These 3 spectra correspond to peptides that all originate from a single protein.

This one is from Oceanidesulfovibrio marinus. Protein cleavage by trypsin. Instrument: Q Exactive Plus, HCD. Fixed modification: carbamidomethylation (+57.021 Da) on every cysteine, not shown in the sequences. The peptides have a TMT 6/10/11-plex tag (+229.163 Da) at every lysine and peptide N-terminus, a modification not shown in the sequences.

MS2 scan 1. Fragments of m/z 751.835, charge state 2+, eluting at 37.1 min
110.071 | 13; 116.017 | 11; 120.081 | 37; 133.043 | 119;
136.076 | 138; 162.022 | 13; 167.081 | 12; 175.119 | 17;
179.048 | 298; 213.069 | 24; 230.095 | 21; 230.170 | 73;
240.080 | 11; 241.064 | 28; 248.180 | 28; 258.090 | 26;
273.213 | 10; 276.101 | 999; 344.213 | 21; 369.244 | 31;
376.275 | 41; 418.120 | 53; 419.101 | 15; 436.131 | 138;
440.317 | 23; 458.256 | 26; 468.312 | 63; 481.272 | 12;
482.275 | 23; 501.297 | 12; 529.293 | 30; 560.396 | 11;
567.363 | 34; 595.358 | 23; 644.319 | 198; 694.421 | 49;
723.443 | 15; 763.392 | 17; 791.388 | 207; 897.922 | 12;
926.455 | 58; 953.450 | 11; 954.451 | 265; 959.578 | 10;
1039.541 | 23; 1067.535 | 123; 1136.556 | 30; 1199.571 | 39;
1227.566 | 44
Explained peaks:
ion	m/z
immonium F	120.081
immonium C(cam)	133.043
immonium Y	136.076
y1	179.048
tag ion	230.170
y2-18	258.090
y2	276.101
b1	344.213
y3-18	418.120
y3	436.131
b2	458.256
a3	501.297
b3	529.293
b4	644.319
a5	763.392
b5	791.388
a6	926.455
b6	954.451
a7	1039.541
b7	1067.535
a8	1199.571
b8	1227.566
Peptide call: NNADFYICPC
P(correct): 99%

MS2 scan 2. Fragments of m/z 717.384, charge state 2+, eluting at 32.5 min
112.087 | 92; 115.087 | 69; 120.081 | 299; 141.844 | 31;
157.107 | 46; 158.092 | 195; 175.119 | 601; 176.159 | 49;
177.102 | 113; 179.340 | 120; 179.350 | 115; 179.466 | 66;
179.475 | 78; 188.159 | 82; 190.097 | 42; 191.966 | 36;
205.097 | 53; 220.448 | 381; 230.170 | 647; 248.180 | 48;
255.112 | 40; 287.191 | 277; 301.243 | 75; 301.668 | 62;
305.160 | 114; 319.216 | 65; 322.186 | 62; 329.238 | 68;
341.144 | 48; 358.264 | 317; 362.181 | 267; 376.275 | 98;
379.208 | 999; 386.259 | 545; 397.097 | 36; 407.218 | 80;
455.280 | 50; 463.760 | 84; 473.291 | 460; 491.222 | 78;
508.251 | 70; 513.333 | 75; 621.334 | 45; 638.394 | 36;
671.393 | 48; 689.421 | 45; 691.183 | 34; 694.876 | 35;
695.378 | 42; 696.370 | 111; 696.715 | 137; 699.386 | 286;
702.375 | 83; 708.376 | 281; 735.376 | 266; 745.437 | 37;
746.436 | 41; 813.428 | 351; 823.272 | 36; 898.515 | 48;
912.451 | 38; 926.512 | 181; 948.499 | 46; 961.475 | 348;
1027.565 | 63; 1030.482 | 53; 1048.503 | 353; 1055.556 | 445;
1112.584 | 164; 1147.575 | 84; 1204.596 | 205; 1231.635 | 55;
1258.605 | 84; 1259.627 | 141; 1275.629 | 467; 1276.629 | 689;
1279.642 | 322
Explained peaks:
ion	m/z
immonium R-17	112.087
immonium F	120.081
y1-18	157.107
y1-17	158.092
y1	175.119
int(GF-28)	177.102
int(GF)	205.097
tag ion	230.170
b1	287.191
y2-17	305.160
y2	322.186
int(PEN)	341.144
a2	358.264
y3-17	362.181
y3	379.208
b2	386.259
b3-18	455.280
b3	473.291
y4-17	491.222
y4	508.251
y5	621.334
a5	671.393
b5	699.386
precursor-18^2+	708.376
y6	735.376
b6	813.428
a7	898.515
b7	926.512
y8	961.475
a8	1027.565
y9	1048.503
b8	1055.556
b9	1112.584
y10	1147.575
Peptide call: GVSPENLEGFR
P(correct): 99%

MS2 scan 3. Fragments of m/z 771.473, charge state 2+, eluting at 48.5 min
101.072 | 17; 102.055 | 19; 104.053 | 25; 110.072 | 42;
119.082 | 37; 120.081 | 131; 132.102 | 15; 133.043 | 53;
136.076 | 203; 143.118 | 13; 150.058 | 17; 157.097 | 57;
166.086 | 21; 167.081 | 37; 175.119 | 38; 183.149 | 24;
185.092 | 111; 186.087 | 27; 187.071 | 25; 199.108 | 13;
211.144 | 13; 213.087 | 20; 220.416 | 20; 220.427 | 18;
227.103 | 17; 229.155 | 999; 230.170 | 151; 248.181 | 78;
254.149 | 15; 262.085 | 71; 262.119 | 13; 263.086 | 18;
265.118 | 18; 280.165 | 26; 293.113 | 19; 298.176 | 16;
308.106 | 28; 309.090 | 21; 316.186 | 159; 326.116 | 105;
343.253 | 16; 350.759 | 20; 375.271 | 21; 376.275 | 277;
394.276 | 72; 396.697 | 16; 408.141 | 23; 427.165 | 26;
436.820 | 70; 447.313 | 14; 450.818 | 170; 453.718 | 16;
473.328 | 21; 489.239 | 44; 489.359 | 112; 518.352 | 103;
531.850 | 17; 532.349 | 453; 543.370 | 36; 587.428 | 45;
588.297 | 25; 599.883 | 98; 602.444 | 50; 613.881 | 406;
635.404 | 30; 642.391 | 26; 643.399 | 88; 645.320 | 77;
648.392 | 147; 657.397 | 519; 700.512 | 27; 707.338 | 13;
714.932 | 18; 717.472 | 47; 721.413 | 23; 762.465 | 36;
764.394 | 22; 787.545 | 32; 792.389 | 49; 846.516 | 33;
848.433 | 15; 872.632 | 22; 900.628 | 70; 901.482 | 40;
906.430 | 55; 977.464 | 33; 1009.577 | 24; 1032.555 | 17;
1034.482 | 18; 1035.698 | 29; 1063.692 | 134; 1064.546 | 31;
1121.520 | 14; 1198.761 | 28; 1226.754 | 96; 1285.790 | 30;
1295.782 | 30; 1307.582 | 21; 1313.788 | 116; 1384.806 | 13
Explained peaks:
ion	m/z
y1	132.102
immonium Y	136.076
int(SP-28)	157.097
int(SP-18)	167.081
int(SP)	185.092
y2-18	211.144
y2	229.155
tag ion	230.170
y3-18	298.176
y3	316.186
b4^2+	450.818
b5^2+	532.349
b1	587.428
b6^2+	613.881
b7-18^2+	648.392
b7^2+	657.397
b2	700.512
precursor-18^2+	762.465
b3	787.545
a4	872.632
b4	900.628
a5	1035.698
b5	1063.692
a6	1198.761
b6	1226.754
a7	1285.790
b7-18	1295.782
b7	1313.788
Peptide call: KLSLYYSPL
P(correct): 99%

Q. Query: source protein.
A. Uncharacterized protein (DQK91_12080, A0A6P1ZIC1).

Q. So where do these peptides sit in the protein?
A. GVSPENLEGFR (46-56), NNADFYICPC (62-71), KLSLYYSPL (152-160).

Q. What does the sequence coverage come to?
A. The sequence coverage is 30 of 200 residues, equal to 15%.